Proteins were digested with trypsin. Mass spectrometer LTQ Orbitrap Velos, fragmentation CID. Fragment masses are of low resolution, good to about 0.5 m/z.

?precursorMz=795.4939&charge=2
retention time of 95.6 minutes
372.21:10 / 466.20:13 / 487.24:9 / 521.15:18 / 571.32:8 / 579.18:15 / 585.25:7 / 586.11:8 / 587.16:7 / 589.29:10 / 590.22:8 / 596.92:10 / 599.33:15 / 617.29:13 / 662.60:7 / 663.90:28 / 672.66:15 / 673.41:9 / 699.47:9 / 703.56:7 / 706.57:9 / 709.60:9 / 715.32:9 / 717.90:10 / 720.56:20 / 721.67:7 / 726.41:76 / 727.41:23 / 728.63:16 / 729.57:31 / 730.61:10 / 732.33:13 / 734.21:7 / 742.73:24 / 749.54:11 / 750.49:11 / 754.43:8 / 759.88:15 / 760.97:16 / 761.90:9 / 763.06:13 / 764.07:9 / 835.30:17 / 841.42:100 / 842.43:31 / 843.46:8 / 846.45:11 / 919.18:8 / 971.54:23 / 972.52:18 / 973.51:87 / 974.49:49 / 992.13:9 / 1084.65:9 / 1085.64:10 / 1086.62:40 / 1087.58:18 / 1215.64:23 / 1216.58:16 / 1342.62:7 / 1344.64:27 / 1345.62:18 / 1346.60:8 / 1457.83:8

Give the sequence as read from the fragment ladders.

Precursor at m/z 795.4939 and 2+, hence neutral mass 1588.973 Da.

Starting from water plus a proton (19.018), the y series reads from the C-terminus:
y? 466.20: +447.18 = a stretch of undetermined residues
y? 579.18: +112.98 = L/I
y? 726.41: +147.23 = F
y? 841.42: +115.01 = D
y? 973.51: +132.09 = a stretch of undetermined residues
y? 1086.62: +113.11 = L/I
y? 1215.64: +129.02 = E
y? 1344.64: +129.00 = E
y? 1457.83: +113.19 = L/I
Last y -> MH+ (whole peptide): 132.15 = a stretch of undetermined residues

b ladder (N-terminus first), start = proton (1.007):
b? 617.29: +616.28 = a stretch of undetermined residues
b? 749.54: +132.25 = a stretch of undetermined residues

That gives [gap 132.15]LEEL[gap 132.25]DFL[gap 447.18]; these steps do not settle the rest. Read L as L or I.

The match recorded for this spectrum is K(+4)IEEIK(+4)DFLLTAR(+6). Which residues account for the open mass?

132.15 Da is K(+4), whose residues add up to 132.120.
132.25 Da is K(+4), whose residues add up to 132.120.
447.18 Da is LTAR(+6), whose residues add up to 447.290.
Its calculated mass is 1588.974 Da, and the precursor gives 1588.973.

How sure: 99%
Assigned peaks: y4 (466.20); b4-NH3 (487.24); y5 (579.18); a5 (589.29); b5-H2O (599.33); b5 (617.29); y6 (726.41); y6 M+1 (727.41); y12++ (729.57); b6-NH3 (732.33); b6 (749.54); y7 (841.42); y7 M+1 (842.43); b7-H2O (846.45); y8 (973.51); y8 M+1 (974.49); y9 (1086.62); y9 M+1 (1087.58); y10 (1215.64); y10 M+1 (1216.58); y11 (1344.64); y11 M+1 (1345.62); y12 (1457.83)